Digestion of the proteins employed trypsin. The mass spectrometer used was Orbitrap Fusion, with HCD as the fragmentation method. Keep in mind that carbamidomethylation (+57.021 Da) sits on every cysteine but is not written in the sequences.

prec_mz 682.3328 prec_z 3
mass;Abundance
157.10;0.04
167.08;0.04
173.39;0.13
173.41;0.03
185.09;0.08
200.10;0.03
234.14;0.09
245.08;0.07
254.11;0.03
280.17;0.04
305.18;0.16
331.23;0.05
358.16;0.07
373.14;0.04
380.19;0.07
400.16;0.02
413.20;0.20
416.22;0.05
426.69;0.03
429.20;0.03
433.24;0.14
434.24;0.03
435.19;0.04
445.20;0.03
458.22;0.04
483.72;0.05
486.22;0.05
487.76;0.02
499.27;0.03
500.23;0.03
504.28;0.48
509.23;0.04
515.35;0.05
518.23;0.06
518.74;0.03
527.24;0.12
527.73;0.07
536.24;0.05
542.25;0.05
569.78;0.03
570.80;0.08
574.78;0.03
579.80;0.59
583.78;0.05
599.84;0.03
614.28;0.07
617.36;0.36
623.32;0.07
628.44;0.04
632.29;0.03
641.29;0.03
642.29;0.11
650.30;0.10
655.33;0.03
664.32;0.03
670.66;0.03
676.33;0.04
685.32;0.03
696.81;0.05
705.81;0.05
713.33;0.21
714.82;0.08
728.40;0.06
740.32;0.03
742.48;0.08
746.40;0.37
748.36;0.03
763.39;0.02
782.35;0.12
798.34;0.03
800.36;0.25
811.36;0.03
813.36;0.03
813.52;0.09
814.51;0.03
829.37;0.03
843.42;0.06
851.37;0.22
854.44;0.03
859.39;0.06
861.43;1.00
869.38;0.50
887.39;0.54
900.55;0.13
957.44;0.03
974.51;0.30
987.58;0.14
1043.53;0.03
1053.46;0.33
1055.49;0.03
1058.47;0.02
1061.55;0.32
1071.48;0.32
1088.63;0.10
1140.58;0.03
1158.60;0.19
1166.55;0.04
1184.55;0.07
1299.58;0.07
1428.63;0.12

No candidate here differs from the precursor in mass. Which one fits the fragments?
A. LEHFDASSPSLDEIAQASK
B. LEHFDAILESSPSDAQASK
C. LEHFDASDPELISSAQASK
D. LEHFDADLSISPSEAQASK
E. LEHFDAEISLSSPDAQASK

A, LEHFDASSPSLDEIAQASK.

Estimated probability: 99%
Fragment matches: 157.10 internal SP-CO, 167.08 internal SP-H2O, 185.09 internal SP, 200.10 internal AQ, 234.14 y2, 245.08 internal DE, 305.18 y3, 358.16 internal LDE, 380.19 b3, 400.16 internal HFD, 413.20 internal PSLD, 416.22 y4-NH3, 429.20 internal DEIA, 433.24 y4, 435.19 b8-H2O++, 483.72 b9-H2O++, 487.76 y9++, 504.28 y5, 536.24 b10++, 542.25 internal PSLDE, 570.80 y11-H2O++, 579.80 y11++, 583.78 b11-H2O++, 617.36 y6, 623.32 y12++, 641.29 b12-H2O++, 642.29 b5, 650.30 b12++, 655.33 internal PSLDEI, 676.33 precursor-H2O+++, 705.81 b13-H2O++, 713.33 b6, 714.82 b13++, 728.40 y7-H2O, 746.40 y7, 782.35 b7-H2O, 800.36 b7, 843.42 y8-H2O, 859.39 a8, 861.43 y8, 869.38 b8-H2O, 887.39 b8, 974.51 y9, 1043.53 y10-H2O, 1053.46 b10-H2O, 1061.55 y10, 1158.60 y11, 1166.55 b11-H2O, 1184.55 b11, 1299.58 b12, 1428.63 b13